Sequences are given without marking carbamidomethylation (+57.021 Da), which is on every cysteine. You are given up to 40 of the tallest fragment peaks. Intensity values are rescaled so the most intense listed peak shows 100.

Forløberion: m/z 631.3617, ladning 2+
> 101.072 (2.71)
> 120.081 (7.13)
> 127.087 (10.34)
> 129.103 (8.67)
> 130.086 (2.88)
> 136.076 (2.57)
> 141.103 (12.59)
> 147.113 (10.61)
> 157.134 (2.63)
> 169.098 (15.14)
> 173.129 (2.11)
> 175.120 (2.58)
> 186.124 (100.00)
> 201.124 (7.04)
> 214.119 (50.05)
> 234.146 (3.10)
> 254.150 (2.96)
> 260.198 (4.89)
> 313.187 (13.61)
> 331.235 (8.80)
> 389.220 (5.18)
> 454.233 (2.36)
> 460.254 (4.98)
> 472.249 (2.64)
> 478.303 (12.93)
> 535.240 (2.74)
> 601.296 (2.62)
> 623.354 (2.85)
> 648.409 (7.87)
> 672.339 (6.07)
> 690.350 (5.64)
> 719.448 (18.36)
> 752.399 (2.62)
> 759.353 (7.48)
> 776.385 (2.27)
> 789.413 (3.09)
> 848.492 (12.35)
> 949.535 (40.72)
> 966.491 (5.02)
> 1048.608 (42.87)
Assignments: y1 +K 147.11 | y2 +I 260.20 | y3 +A 331.24 | y4 +F 478.30 | y6 +GL 648.41 | y7 +A 719.45 | y8 +E 848.49 | y9 +T 949.54 | y10 +V 1048.61 | b2 +NV 214.12 | b3 +V 313.19 | y1-H2O 129.10 | y1-NH3 130.09 | a2 186.12 | internal-VT-CO 173.13 | internal-VT 201.12 | internal-AGLF 389.22 | imm(F) 120.08
Best match: NVVTEAGLFAIK (99%)
Error: +0.8 ppm
Backbone bonds with an ion: 9 of 11
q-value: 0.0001
Observed mass: 1260.709 Da
Order taken from the database: N1-V2, G7-L8

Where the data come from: Material from Verticillium dahliae JR2 was analysed. Conditions of this sample: strain: JR2; material: mycelium; medium: potato dextrose medium; time: 72 h growth; extract: GFP-Trap affinity pull-down. The protease used was trypsin. Mass spectrometer: Q Exactive HF. These are deconvoluted peaks, so an ion of higher charge, the precursor included, can appear at its 1+ m/z.